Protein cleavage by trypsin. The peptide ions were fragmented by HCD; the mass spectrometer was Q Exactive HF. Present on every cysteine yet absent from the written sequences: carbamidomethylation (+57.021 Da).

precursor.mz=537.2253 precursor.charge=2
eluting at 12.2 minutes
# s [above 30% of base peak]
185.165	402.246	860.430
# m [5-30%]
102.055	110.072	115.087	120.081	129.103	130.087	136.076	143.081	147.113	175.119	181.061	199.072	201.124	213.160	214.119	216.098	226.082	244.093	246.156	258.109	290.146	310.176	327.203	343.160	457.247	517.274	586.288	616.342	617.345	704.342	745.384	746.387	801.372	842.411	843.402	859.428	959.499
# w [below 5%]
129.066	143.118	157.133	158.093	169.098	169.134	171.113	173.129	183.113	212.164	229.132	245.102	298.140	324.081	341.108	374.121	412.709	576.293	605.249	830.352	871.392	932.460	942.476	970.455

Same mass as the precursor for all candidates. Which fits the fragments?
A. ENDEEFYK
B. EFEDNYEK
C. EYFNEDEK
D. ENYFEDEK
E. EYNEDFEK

(A)
b and y ions matched to peaks: 6 for A, 1 for B, 1 for C, 3 for D and 1 for E.

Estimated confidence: high, 99%
Matched peaks:
m/z 102.055: a1
m/z 120.081: imm F
m/z 129.103: y1-H2O
m/z 130.087: y1-NH3
m/z 136.076: imm Y
m/z 147.113: y1
m/z 216.098: a2
m/z 226.082: b2-H2O
m/z 244.093: b2
m/z 310.176: y2
m/z 341.108: b3-H2O
m/z 457.247: y3
m/z 586.288: y4
m/z 830.352: y6